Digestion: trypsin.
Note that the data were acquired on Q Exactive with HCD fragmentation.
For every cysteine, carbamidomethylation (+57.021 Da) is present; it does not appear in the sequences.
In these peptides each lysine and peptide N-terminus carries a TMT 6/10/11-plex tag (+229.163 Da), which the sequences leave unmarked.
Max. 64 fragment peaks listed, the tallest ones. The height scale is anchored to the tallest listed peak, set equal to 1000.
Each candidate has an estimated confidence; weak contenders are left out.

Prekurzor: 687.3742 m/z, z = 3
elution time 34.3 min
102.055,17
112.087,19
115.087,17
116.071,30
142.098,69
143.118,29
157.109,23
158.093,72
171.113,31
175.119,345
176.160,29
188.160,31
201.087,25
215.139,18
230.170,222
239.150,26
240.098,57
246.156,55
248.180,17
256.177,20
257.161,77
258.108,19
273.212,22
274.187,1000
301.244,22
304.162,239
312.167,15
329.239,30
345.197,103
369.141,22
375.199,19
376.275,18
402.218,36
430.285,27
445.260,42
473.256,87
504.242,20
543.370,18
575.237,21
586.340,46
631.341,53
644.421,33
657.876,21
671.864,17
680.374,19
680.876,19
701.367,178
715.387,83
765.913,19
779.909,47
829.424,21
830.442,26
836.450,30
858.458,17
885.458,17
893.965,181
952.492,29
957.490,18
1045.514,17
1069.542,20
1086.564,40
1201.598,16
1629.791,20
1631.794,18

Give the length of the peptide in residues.
The peptide is 14 residues long.

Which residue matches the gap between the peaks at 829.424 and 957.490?
Difference 128.066, in line with glutamine (Q) (residue mass 128.059).

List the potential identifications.
N[Deamidated]GALDQQKDELDVR (99%)

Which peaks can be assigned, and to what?
102.055 = immonium E | 112.087 = immonium R-NH3 | 157.109 = y1-H2O | 158.093 = y1-NH3 | 175.119 = y1 | 230.170 = cleaved tag | 256.177 = y2-H2O | 257.161 = y2-NH3 | 274.187 = y2 | 345.197 = b1 | 402.218 = b2 | 445.260 = a3 | 473.256 = b3 | 586.340 = b4 | 631.341 = y5 | 657.876 = b8²⁺ | 671.864 = y9-NH3²⁺ | 680.374 = y9²⁺ | 680.876 = y9²⁺ isotope | 701.367 = b5 | 715.387 = b9²⁺ | 779.909 = b10²⁺ | 829.424 = b6 | 836.450 = b11²⁺ | 858.458 = y13²⁺ | 885.458 = b12-NH3²⁺ | 893.965 = b12²⁺ | 957.490 = b7

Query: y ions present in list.
y1, y2, y5, y9 and y13.

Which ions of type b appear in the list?
b1, b2, b3, b4, b5, b6, b7, b8, b9, b10, b11 and b12.